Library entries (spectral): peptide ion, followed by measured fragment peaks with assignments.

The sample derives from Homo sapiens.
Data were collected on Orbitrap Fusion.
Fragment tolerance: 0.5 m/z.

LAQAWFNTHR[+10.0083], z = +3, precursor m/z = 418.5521
120.1 <100%> "imm(F)";
129.1 <29%>;
130.1 <23%>;
136.1 <40%>;
137.1 <48%>;
154.1 <19%>;
155.0 <51%>;
157.1 <48%> "a2";
159.1 <79%> "imm(W)";
173.1 <23%>;
175.1 <25%>;
183.1 <44%>;
185.1 <81%> "y1 or b2";
187.1 <56%>;
200.1 <38%>;
201.1 <19%>;
204.2 <33%>;
221.1 <37%>;
233.1 <21%>;
243.1 <19%>;
244.1 <29%>;
254.1 <29%>;
317.1 <19%>;
322.2 <22%> "y2";
357.1 <49%> "y8(3+)";
367.3 <18%> "b4-NH3";
423.2 <24%> "y3";
427.3 <20%>;
470.2 <21%>;
478.2 <18%>;
480.3 <22%>;
516.3 <21%>;
537.2 <40%> "y4";
559.3 <26%>;
575.3 <27%>;
587.3 <20%>;
684.3 <67%> "y5";
723.4 <20%>;
870.4 <34%> "y6";
941.4 <28%> "y7"
Reliability: almost certain, 99%

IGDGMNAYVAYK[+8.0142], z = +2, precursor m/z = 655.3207
120.0 <22%>;
136.1 <58%> "imm(Y)";
137.1 <84%> "y1-H2O";
143.1 <34%> "a2";
155.1 <74%> "y1";
171.1 <60%> "b2";
207.1 <82%>;
208.1 <34%>;
230.0 <23%>;
235.1 <26%>;
267.1 <30%>;
285.1 <37%>;
286.2 <32%>;
318.2 <79%> "y2";
334.1 <32%>;
349.1 <36%>;
374.2 <22%>;
389.2 <100%> "y3";
398.2 <35%>;
405.2 <23%>;
448.2 <21%>;
488.3 <70%> "y4";
489.2 <27%> "y4 iso1";
633.3 <22%> "y5-H2O";
651.4 <62%> "y5";
722.4 <60%> "y6";
723.3 <26%> "y6 iso1";
744.3 <28%>;
836.4 <73%> "y7";
837.4 <43%> "y7 iso1";
843.4 <47%>;
844.4 <45%>;
866.3 <42%>;
867.3 <25%>;
1024.5 <39%> "y9";
1025.5 <27%> "y9 iso1";
1074.5 <21%>;
1139.5 <34%> "y10";
1196.5 <82%> "y11";
1197.4 <61%> "y11 iso1"
Reliability: almost certain, 99%